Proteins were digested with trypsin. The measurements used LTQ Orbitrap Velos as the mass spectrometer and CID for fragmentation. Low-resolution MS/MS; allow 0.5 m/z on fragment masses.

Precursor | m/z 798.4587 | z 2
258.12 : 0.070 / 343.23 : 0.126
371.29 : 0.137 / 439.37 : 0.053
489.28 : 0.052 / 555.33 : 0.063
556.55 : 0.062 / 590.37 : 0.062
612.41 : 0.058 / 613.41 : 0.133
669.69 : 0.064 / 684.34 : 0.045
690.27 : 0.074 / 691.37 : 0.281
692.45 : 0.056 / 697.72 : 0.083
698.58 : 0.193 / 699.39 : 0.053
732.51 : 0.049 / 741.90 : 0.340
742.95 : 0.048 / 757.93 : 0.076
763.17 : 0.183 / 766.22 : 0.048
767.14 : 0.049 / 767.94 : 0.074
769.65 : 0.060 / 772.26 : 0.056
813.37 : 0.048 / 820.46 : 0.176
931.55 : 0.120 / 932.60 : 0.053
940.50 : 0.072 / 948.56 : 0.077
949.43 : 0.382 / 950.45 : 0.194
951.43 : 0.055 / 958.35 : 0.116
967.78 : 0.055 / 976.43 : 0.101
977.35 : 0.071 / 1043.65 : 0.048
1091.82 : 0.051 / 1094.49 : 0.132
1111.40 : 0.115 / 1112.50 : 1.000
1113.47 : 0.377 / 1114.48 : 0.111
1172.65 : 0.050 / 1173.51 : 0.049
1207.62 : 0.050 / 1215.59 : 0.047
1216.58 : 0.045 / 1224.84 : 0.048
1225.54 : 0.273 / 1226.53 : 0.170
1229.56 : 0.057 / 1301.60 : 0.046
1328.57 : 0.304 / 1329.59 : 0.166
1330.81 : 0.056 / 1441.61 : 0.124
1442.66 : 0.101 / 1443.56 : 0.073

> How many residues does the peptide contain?
Length: 14 residues.

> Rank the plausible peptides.
ISGLIYEETR[Label:13C(6)15N(4)]GVLK[Label:13C(6)15N(2)] (confidence 99%)

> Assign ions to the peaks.
b3 258.12
a4 343.23
b4 371.29
y5 590.37
y10(2+) 613.41
y6 691.37
y6 isotope 692.45
y12(2+) 698.58
y13(2+) 741.90
y7 820.46
y8 949.43
y8 isotope 950.45
y9-H2O 1094.49
y9 1112.50
y9 isotope 1113.47
b10 1172.65
y10-H2O 1207.62
y10 1225.54
y10 isotope 1226.53
b11 1229.56
b12 1328.57
b12 isotope 1329.59
b13 1441.61
b13 isotope 1442.66

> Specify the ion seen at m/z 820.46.
The ion observed at m/z 820.46 is y7. It represents the last 7 residues (ETRGVLK), charge 1+.

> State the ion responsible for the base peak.
For m/z 1112.50, the assignment is y9: the last 9 residues (YEETRGVLK), charge 1+.